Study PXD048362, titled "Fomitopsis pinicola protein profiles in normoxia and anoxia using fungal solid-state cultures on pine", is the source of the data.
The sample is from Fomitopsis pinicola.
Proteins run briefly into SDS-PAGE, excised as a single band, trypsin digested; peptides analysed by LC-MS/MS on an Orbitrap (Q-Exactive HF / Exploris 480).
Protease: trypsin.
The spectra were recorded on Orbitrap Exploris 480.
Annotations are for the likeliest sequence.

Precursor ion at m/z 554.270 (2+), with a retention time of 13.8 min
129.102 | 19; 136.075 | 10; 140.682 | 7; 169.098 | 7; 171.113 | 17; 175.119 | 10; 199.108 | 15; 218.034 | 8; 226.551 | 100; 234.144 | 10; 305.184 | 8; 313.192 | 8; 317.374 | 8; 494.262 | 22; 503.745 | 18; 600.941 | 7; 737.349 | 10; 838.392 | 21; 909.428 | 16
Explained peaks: 129.102 is y1-H2O | 136.075 is Imm-Y | 169.098 is int. PA | 171.113 is a2 | 199.108 is b2 | 234.144 is y2 | 494.262 is y4 | 503.745 is y9 2+ | 737.349 is y6 | 838.392 is y7 | 909.428 is y8
Candidate: TPATNEPYSK
Probability correct: 0.99
Lower-ranked matches: none found
Elemental formula: C48H74N12O18 | Theoretical neutral mass: 1106.5244 Da | Explained intensity: 52% | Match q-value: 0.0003 | Protein match: Fatty acid synthase subunit alpha (FOMPIDRAFT_96274, S8EEG1) | Neutral mass: 1106.525 Da | Order not shown by the fragments: N5-E6, P7-Y8, S9-K10